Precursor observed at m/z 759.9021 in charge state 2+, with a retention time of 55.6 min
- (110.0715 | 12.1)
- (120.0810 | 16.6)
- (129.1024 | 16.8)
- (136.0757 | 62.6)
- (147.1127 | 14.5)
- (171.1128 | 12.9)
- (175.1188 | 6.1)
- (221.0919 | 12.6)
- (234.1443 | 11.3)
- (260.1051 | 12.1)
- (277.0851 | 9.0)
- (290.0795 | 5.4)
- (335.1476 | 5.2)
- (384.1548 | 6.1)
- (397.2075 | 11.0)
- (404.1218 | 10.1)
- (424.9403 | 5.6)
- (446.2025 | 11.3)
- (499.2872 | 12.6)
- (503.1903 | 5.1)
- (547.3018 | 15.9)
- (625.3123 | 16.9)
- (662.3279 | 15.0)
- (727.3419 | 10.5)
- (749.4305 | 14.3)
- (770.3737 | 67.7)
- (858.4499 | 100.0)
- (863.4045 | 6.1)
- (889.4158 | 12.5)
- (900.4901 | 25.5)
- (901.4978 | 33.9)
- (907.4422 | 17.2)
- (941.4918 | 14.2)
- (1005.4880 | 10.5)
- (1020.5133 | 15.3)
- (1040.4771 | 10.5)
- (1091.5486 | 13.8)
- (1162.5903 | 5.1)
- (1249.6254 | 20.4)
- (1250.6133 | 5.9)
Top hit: LGVSAALHPFEYSK (prob. 0.99)
Modified residues: none
Precursor error: +1.2 ppm
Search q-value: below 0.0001
Protein: LD43650p (Mtch, Q9V3Y4)
Location: 25-38
Taxon: Drosophila melanogaster
Measured neutral mass: 1517.790 Da
Residues whose order the peaks leave open: L1-G2, L7-H8, P9-E11
Ion assignments: 110.0715 -> immonium H, 120.0810 -> immonium F, 129.1024 -> y1-H2O, 136.0757 -> immonium Y, 147.1127 -> y1, 171.1128 -> b2, 234.1443 -> y2, 397.2075 -> y3, 499.2872 -> b6, 625.3123 -> y11(2+), 749.4305 -> b8, 770.3737 -> y6, 889.4158 -> y7-H2O, 1020.5133 -> y8, 1091.5486 -> y9, 1162.5903 -> y10, 1249.6254 -> y11

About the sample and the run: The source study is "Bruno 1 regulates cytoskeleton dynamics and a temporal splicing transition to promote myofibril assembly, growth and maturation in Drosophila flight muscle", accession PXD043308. Source species: Drosophila melanogaster. Recorded for this sample: material: flight muscle. For digestion, trypsin was used. Spectra were acquired by HCD fragmentation; the instrument was Q Exactive HF.